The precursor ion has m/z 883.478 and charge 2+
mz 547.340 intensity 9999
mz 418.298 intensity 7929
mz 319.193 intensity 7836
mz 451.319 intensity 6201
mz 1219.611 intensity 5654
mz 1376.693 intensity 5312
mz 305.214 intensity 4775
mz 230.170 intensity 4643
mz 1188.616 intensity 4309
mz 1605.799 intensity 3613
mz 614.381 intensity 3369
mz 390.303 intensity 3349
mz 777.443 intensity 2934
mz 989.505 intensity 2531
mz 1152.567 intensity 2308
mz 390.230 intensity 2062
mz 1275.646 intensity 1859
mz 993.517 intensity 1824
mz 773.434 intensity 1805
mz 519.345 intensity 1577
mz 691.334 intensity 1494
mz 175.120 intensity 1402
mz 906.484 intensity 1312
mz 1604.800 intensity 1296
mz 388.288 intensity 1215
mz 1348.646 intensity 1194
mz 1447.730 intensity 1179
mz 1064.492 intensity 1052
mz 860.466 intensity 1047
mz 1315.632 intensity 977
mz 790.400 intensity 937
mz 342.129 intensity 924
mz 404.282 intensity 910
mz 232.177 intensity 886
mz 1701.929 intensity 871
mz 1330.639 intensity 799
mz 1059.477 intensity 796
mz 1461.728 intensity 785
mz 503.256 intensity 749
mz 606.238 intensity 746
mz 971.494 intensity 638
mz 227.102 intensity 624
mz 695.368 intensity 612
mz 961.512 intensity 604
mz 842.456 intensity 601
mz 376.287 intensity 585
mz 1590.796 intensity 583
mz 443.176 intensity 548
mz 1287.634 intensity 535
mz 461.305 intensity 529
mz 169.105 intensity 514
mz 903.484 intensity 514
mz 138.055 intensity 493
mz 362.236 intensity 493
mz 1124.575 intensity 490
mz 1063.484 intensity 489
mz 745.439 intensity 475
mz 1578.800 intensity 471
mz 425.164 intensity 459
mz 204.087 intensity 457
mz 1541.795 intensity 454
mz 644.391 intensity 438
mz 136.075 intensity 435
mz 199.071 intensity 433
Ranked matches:
1. (tmtpro)-LEPESEYYK(tmtpro) | 0.99
Monoisotopic mass: 1764.9431 Da; Matched intensity: 56%; Cleavages seen: 8 of 8; Observed mass: 1764.941 Da; Residues the ladder does not order: none
Peak annotations:
451.319: y1
614.381: y2
777.443: y3
906.484: y4
993.517: y5
1219.611: y7
1348.646: y8
418.298: b1
547.340: b2
644.391: b3
773.434: b4
860.466: b5
989.505: b6
1152.567: b7
1315.632: b8
1330.639: y8-H2O
842.456: b5-H2O
971.494: b6-H2O
390.303: a1
519.345: a2
745.439: a4
961.512: a6
1124.575: a7
1287.634: a8
227.102: int(EP)
443.176: int(EPES)
606.238: int(PESEY)
136.075: Imm-Y
305.214: cleaved tag

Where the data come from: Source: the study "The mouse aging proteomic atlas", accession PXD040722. Origin (species): Mus musculus. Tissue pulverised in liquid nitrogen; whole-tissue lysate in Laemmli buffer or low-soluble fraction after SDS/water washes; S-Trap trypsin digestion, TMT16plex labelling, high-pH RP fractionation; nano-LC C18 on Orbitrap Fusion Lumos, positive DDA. Recorded for this sample: strain: C57BL/6J; genotype: wild type; mixed in run: ages 6, 15, 24 and 30 months. For digestion, trypsin was used. MS instrument: Orbitrap Fusion Lumos.